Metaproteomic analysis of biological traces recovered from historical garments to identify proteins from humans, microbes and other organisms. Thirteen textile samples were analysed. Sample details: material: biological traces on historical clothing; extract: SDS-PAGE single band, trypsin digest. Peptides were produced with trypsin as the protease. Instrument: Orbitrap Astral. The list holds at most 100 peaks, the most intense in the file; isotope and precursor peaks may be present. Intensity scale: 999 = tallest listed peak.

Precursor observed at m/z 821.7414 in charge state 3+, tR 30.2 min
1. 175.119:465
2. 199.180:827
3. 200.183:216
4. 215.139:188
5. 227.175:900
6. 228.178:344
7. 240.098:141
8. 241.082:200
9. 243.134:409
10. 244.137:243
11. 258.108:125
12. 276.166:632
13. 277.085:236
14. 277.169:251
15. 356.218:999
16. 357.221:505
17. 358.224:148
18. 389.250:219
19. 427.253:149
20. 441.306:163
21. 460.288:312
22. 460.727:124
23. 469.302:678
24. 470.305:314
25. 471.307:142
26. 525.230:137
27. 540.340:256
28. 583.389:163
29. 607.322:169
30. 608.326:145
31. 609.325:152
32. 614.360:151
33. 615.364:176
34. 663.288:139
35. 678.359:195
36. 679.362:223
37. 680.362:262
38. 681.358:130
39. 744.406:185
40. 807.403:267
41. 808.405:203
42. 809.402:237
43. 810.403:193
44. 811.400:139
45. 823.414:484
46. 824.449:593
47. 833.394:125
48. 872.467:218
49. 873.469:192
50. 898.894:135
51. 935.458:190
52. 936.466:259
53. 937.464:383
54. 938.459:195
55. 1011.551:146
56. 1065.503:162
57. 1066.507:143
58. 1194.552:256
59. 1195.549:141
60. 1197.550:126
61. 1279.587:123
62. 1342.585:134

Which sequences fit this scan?
1) ILELLAQNDIM[+15.9949]EEQEAM[+15.9949]ALTR, probability 99%

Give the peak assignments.
356.218 b3+, 227.175 b2+, 199.180 a2+, 469.302 b4+, 276.166 y2+, 357.221 b3+ isotope, 175.119 y1+, 243.134 int LE, 228.178 b2+ isotope, 470.305 b4+ isotope, 460.288 y4+, 807.403 y7+, 277.169 y2+ isotope, 277.085 int M[+15.9949]E, 389.250 y3+, 200.183 a2+ isotope, 808.405 y7+ isotope, 678.359 y6+, 935.458 y8+, 215.139 int LT, 607.322 y5+, 441.306 a4+, 614.360 y6-CH4SO+, 427.253 int ELLA, 358.224 b3+ 2nd isotope, 471.307 b4+ 2nd isotope, 240.098 int EQ-H2O, 258.108 int EQ

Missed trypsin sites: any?
It has none.

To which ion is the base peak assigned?
Peak at m/z 356.218, assigned b3+: the first 3 residues (ILE), charge 1+.

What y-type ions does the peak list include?
y1, y2, y3, y4, y5, y6, y7 and y8.

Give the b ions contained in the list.
b2, b3 and b4.